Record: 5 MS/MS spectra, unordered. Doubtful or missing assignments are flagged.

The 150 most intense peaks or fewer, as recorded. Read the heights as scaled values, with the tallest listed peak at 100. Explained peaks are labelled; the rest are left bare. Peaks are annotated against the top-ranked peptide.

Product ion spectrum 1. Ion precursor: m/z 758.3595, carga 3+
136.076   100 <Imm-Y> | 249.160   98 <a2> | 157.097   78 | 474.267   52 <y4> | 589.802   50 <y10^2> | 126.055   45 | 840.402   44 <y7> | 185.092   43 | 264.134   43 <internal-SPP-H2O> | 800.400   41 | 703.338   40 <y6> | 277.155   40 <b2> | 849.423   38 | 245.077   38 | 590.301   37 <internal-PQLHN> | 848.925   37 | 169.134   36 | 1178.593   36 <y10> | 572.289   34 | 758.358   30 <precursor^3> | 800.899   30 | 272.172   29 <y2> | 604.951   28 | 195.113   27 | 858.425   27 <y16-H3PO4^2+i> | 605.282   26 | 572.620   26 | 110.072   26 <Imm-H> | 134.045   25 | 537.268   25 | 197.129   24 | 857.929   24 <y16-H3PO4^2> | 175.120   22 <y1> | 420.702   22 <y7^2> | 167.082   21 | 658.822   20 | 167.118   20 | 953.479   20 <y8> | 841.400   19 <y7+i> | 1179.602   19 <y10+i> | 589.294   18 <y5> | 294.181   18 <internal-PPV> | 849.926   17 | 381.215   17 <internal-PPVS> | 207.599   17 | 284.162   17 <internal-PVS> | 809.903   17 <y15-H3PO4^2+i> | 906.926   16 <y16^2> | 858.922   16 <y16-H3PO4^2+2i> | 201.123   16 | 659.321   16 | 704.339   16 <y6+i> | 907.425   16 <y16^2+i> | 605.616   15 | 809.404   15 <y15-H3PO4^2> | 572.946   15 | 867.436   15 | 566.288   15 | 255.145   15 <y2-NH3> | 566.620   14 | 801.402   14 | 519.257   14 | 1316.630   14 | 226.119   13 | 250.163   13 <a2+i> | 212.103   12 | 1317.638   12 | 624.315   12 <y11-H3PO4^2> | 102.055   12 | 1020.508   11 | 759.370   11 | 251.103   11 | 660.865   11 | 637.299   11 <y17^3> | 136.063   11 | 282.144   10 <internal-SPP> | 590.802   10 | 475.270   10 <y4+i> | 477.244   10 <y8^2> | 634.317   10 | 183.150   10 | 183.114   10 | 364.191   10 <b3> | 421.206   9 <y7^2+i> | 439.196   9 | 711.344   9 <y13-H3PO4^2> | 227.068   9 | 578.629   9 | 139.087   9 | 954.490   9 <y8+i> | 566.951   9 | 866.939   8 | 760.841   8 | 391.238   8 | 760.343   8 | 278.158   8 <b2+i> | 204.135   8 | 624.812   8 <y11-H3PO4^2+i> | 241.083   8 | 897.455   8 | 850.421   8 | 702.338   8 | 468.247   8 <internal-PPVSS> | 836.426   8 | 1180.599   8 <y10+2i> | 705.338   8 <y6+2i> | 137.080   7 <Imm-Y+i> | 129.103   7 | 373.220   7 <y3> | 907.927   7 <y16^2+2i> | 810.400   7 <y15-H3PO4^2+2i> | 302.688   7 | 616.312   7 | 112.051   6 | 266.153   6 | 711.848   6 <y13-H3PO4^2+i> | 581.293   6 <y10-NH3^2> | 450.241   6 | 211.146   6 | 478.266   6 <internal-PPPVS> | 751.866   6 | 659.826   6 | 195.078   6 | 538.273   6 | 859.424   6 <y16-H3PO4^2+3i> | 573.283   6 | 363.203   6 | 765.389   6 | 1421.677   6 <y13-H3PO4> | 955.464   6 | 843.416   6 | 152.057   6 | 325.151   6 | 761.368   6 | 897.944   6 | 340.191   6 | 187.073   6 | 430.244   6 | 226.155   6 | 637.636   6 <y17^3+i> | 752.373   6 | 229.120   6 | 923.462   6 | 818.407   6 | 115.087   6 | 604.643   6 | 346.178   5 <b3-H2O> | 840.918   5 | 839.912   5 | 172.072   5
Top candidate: IYSPPPVSSS(ph)PQLHNDTTPR
Match probability: 0.85
Not ruled out: IYSPPPVS(ph)SSPQLHNDTTPR (confidence 0.10); IYSPPPVSS(ph)SPQLHNDTTPR (confidence 0.05)
Localization is not certain.

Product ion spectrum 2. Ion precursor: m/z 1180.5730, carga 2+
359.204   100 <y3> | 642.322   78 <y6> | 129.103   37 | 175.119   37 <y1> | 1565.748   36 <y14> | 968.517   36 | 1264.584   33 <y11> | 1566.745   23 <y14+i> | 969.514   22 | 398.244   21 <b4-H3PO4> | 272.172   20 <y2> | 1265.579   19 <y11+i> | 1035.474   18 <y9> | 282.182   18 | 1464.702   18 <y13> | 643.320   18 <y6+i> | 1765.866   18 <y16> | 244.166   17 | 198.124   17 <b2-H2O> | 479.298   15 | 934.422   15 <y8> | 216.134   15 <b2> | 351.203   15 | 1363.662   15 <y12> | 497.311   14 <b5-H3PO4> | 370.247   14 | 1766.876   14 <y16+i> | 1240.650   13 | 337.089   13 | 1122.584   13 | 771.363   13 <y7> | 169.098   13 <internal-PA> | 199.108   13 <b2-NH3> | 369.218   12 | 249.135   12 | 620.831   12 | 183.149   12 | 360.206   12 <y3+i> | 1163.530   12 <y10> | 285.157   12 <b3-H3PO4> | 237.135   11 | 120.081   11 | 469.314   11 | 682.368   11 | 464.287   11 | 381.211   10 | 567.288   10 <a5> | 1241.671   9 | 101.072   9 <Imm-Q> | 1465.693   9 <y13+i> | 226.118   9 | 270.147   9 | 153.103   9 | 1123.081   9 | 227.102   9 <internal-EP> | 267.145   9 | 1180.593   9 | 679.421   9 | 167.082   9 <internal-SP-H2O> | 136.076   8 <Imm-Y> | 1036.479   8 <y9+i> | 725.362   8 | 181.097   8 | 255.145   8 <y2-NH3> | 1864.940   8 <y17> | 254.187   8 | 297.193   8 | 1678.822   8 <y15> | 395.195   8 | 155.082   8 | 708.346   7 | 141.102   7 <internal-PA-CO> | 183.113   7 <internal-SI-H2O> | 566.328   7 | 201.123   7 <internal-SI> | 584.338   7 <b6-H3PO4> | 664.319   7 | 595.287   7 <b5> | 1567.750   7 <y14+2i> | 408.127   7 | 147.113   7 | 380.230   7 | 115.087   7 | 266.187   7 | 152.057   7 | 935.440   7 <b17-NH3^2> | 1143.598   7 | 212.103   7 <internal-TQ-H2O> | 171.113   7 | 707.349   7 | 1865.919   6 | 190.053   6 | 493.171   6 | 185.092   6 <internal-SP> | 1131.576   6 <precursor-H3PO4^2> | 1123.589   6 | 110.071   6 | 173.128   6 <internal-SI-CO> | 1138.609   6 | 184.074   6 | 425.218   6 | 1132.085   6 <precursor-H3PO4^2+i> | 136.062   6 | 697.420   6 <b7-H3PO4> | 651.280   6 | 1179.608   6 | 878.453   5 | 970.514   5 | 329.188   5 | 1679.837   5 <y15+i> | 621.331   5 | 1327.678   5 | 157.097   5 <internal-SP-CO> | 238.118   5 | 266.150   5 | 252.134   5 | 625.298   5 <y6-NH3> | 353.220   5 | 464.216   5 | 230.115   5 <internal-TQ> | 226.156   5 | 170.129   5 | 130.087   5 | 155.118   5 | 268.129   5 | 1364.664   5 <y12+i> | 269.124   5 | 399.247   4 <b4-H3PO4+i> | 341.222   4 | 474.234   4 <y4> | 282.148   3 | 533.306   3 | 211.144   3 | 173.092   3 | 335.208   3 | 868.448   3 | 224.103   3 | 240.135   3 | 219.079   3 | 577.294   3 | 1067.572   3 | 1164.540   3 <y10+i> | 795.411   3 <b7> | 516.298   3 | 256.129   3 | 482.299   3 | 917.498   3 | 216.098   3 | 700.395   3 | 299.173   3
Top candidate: KSS(ph)IVSITTVTQTYEPADSPR
Match probability: 0.90
Not ruled out: KS(ph)SIVSITTVTQTYEPADSPR (confidence 0.10)
Localization is not certain.

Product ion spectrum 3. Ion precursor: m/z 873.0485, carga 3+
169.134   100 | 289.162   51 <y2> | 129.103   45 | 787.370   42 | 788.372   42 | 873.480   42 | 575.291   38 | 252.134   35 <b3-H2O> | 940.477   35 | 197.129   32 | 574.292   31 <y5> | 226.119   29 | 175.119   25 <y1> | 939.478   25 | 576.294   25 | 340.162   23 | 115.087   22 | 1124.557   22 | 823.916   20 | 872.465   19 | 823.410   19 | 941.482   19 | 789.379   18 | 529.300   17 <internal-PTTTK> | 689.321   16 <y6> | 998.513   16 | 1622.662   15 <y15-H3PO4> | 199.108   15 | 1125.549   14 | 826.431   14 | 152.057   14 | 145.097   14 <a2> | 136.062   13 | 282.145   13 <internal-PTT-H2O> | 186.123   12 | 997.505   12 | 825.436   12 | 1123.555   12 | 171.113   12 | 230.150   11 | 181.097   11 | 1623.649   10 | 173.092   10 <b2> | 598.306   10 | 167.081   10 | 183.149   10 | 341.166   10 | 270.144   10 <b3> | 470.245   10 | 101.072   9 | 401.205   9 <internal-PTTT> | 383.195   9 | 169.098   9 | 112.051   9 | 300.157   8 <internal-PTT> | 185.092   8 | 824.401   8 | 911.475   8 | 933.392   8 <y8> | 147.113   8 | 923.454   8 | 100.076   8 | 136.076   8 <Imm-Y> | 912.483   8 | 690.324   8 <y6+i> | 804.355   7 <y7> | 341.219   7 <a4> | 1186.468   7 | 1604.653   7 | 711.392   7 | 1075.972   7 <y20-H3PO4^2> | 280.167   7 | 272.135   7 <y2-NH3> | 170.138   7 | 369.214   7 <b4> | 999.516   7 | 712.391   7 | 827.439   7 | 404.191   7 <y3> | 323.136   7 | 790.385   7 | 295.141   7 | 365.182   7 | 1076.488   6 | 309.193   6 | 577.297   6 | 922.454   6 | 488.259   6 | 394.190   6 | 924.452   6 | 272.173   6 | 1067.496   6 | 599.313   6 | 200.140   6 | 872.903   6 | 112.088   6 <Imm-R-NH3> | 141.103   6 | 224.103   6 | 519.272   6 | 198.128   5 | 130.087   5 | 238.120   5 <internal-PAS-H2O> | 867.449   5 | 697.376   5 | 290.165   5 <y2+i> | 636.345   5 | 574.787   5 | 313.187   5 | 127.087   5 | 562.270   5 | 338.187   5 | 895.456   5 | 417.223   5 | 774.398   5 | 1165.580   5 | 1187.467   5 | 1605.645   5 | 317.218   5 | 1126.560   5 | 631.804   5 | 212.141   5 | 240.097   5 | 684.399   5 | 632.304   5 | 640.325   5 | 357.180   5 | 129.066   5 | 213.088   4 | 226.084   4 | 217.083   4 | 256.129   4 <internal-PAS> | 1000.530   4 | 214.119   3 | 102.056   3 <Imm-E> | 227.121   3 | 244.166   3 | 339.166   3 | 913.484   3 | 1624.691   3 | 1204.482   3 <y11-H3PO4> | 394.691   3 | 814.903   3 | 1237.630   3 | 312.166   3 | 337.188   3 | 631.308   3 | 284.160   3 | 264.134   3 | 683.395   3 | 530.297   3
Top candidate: ATPVPTTTKPASYS(ph)SDEDDGIDNR
Match probability: 0.35
Not ruled out: ATPVPTTTKPASYSS(ph)DEDDGIDNR (confidence 0.30); ATPVPTTTKPAS(ph)YSSDEDDGIDNR (confidence 0.20); anything else (confidence 0.15)
Localization is not certain.

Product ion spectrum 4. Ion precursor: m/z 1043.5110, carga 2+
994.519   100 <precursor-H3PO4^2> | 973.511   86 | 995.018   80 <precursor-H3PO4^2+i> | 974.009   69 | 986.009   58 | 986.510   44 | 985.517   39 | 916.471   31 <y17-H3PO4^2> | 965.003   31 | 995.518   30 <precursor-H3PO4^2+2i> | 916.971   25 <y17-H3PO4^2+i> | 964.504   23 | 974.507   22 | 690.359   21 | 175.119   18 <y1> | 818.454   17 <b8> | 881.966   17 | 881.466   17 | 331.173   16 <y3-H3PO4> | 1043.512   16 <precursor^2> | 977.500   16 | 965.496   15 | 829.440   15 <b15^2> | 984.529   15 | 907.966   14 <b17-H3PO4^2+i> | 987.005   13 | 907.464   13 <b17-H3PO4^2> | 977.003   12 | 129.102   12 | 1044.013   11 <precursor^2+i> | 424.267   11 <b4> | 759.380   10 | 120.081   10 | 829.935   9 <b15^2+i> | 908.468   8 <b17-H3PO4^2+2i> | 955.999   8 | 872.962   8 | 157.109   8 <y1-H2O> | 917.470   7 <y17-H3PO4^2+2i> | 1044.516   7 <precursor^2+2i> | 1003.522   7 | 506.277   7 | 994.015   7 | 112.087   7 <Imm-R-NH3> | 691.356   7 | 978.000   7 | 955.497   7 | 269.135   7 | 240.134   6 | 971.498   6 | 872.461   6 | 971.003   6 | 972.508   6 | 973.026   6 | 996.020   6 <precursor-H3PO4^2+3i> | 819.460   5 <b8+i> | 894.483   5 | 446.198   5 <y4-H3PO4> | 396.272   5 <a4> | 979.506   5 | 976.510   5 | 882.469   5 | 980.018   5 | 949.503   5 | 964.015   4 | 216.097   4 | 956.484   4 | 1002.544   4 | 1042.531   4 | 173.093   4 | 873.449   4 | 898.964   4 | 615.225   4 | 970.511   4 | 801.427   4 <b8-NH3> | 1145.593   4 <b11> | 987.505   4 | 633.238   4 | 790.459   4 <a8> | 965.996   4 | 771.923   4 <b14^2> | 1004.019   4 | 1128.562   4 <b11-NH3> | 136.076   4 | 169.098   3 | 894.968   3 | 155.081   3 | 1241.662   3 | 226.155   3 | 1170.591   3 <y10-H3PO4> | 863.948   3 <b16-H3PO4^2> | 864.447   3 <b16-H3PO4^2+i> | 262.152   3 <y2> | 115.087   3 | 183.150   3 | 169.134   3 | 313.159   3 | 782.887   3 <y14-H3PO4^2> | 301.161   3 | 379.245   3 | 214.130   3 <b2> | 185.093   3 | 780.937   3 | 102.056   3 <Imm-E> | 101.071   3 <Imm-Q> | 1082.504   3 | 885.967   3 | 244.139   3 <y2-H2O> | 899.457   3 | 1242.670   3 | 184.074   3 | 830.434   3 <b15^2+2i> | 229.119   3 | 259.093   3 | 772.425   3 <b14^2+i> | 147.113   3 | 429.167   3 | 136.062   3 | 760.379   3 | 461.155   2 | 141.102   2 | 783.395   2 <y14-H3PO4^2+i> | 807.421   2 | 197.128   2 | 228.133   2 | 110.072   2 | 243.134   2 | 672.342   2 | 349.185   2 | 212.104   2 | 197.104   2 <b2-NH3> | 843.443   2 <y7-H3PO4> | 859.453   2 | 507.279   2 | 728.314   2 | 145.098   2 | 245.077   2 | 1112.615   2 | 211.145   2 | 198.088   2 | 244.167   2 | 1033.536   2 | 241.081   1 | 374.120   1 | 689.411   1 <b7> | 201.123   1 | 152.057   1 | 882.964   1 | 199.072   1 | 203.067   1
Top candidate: RGPLPPAEPTEQIRDS(ph)SR
Match probability: 0.55
Not ruled out: RGPLPPAEPTEQIRDSS(ph)R (confidence 0.45)
Localization is not certain.

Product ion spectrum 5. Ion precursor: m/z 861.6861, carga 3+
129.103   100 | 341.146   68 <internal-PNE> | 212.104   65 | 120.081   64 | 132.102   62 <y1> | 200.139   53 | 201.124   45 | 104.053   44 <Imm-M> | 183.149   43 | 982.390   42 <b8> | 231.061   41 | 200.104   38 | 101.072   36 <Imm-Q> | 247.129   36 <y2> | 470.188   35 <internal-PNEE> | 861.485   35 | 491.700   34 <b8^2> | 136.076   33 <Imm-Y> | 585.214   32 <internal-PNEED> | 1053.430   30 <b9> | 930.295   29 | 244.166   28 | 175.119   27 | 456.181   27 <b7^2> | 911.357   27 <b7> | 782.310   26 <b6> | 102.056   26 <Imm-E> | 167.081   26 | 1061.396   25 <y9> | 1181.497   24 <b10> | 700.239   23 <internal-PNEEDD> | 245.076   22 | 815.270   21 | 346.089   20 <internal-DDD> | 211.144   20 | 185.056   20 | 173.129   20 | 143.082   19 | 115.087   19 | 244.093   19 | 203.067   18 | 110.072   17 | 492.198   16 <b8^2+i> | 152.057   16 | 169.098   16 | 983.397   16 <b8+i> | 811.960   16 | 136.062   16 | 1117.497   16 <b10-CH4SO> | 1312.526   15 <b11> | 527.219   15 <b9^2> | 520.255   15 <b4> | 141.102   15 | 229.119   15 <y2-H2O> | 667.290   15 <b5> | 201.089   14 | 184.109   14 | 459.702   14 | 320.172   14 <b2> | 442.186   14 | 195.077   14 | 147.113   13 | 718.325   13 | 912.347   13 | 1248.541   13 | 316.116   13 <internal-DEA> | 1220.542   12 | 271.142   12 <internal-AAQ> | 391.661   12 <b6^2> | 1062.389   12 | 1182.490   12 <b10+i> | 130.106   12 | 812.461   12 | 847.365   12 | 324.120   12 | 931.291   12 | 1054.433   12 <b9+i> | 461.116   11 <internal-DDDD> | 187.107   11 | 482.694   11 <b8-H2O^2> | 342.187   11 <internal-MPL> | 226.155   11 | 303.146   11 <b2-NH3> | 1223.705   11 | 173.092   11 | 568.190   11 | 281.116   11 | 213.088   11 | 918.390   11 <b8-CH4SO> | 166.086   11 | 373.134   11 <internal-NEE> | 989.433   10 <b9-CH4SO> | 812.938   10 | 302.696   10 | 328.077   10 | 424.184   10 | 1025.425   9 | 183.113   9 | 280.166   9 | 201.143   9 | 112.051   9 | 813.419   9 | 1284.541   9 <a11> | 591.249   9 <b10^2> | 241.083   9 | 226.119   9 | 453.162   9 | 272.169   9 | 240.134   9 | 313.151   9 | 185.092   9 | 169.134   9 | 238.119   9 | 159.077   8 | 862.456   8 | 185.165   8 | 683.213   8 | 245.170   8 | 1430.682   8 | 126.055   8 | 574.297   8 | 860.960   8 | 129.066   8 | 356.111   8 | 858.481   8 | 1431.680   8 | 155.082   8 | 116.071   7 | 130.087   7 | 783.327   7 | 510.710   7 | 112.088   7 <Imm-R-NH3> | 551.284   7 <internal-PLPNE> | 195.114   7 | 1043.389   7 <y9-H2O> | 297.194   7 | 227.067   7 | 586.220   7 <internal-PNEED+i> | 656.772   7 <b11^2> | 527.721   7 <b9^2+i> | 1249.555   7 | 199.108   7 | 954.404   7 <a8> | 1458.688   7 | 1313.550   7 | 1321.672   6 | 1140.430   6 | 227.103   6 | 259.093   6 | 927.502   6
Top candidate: YRAEM(ox)DEAAQMPLPNEEDDDDL
Match probability: 0.99

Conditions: The sample under study is from Neurospora crassa. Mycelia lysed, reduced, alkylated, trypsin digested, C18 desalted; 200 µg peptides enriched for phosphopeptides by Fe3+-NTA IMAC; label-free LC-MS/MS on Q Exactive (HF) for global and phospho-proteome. Digested with trypsin.